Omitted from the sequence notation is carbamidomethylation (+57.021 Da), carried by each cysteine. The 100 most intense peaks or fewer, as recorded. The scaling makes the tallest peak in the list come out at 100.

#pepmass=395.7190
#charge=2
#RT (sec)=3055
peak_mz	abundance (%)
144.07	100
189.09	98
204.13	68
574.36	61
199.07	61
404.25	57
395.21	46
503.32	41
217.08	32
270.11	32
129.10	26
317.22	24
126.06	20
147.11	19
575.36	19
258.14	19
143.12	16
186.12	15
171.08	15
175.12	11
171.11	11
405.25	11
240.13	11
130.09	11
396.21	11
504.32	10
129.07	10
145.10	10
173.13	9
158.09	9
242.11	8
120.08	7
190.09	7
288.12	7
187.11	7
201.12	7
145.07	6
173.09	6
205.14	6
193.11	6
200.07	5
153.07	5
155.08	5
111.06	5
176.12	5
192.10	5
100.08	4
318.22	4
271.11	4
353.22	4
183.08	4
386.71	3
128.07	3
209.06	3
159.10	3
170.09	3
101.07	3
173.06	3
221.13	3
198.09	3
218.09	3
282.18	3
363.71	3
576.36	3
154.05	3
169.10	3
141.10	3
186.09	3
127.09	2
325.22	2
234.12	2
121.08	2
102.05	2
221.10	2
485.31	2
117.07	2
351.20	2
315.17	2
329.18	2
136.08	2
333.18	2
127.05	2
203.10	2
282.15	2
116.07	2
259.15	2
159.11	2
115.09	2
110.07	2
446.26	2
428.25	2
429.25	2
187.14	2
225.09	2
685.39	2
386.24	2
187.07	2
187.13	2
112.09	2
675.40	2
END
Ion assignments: {"147.11": "y1", "204.13": "y2", "317.22": "y3", "404.25": "y4", "503.32": "y5", "574.36": "y6", "675.40": "y7", "217.08": "b2", "288.12": "b3", "129.10": "y1-H2O", "130.09": "y1-NH3", "186.12": "y2-H2O", "187.11": "y2-NH3", "386.24": "y4-H2O", "485.31": "y5-H2O", "199.07": "b2-H2O", "270.11": "b3-H2O", "189.09": "a2", "386.71": "prec-H2O(2+)", "143.12": "internal AV-CO", "145.10": "internal TA-CO", "155.08": "internal TA-H2O", "171.11": "internal AV", "173.09": "internal TA", "173.13": "internal SL-CO", "201.12": "internal SL", "240.13": "internal AVS-H2O", "258.14": "internal AVS", "187.13": "y2-H2O iso1", "190.09": "a2 iso1", "200.07": "b2-H2O iso1", "205.14": "y2 iso1", "218.09": "b2 iso1", "259.15": "internal AVS iso1", "271.11": "b3-H2O iso1", "318.22": "y3 iso1", "405.25": "y4 iso1", "504.32": "y5 iso1", "575.36": "y6 iso1", "576.36": "y6 iso2"}
Candidate peptides: {"DTAVSLGK": 0.99}
Mods: none
Theoretical neutral mass: 789.4232 Da
Matched intensity: 66%
Bonds covered: 7 of 7
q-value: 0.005
Precursor neutral mass: 789.423 Da

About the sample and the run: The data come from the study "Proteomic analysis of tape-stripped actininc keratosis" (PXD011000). Source species: Homo sapiens. Conditions of this sample: material: skin stratum corneum (tape strip); clinical group: normal skin. The digest was prepared with trypsin. Precursors were fragmented using HCD; instrument: Q Exactive.